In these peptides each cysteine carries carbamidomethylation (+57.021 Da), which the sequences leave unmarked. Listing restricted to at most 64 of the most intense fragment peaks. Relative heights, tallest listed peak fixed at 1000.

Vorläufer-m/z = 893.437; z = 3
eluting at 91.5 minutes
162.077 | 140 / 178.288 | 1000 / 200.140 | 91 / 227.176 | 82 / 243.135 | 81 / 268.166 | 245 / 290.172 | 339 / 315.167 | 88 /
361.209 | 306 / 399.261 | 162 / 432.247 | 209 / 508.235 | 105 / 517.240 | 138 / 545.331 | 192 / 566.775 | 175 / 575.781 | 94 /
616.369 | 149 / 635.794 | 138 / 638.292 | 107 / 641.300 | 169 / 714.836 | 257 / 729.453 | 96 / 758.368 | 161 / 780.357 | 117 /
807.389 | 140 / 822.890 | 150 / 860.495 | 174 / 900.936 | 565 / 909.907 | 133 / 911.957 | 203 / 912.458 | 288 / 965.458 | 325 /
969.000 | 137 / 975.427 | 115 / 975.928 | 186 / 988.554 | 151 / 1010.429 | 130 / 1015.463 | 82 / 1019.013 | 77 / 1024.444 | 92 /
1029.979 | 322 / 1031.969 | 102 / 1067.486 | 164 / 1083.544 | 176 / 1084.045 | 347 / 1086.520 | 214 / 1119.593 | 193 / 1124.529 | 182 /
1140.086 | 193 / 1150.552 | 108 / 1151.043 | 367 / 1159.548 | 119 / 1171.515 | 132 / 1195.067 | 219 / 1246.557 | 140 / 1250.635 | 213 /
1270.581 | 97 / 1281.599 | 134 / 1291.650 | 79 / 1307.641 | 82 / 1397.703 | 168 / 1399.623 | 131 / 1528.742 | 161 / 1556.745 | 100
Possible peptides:
1) SIGHQDPGATSVMFMMQMLALAAKE(me): 85%
Mods: methylation on E25 | Monoisotopic mass: 2677.2736 Da | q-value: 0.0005 | Organism: Escherichia coli | Precursor neutral mass: 2677.289 Da
Assigned peaks:
b22-NH3++ 1151.043
y2 290.172
y3 361.209
b14++ 714.836
b23++ 1195.067
y11 1250.635
y4 432.247
y10 1119.593
y5 545.331
b18++ isotope 975.928
b12-H2O++ 566.775
y8 860.495
b13++ 641.300
y12 1397.703
b20++ 1067.486
y13 1528.742
y9 988.554
y6 616.369
y1 162.077
b11-H2O++ 517.240
b13 1281.599
b17++ 909.907
b22++ 1159.548
b15++ 780.357
b18++ 975.427
b12 1150.552
b6 638.292
b19++ 1031.969
y7 729.453
b12++ 575.781
internal AK 200.140

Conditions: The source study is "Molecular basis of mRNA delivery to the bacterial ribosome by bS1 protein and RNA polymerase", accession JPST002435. Sampled organism(s): Escherichia coli. Recorded for this sample: fraction: peptide SEC fraction 6. The proteins were cleaved with trypsin. The measurements used Orbitrap Fusion Lumos as the mass spectrometer and HCD for fragmentation.